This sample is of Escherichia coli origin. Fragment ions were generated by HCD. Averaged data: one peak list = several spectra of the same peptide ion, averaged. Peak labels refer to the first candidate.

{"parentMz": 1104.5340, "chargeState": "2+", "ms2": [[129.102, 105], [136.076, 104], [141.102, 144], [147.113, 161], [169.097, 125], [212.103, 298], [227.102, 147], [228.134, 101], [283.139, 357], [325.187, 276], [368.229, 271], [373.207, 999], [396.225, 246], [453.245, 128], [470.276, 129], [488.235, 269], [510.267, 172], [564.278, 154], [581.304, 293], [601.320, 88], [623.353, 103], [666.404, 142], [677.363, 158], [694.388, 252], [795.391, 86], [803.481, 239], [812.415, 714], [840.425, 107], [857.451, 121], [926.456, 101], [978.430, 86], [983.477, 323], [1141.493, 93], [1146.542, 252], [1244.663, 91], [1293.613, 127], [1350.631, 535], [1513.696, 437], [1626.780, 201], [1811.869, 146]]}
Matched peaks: 147.11 -> y(1); 373.21 -> y(3); 488.24 -> y(4); 601.32 -> y(5); 812.42 -> y(7); 926.46 -> y(8); 983.48 -> y(9); 1146.54 -> y(10); 1293.61 -> y(11); 1350.63 -> y(12); 1513.70 -> y(13); 1626.78 -> y(14); 169.10 -> b(2); 283.14 -> b(3); 396.23 -> b(4); 453.25 -> b(5); 129.10 -> y(1)-H2O; 795.39 -> y(7)-NH3; 564.28 -> b(6)-H2O; 677.36 -> b(7)-H2O; 840.43 -> b(8)-H2O; 141.10 -> a(2); 368.23 -> a(4); 212.10 -> internal PN; 227.10 -> internal PE; 228.13 -> internal NL; 325.19 -> internal PNL; 136.08 -> imm. Y
Peptide call: APNLGQ(+0.98)LYGFYGNPNLDPEK
Probability correct: 0.85
Lower-ranked matches: APN(+0.98)LGQLYGFYGNPNLDPEK - 0.15
Modified residues: deamidation on Q6; Formula: C101H146N24O32; Cleavages seen: 16 of 19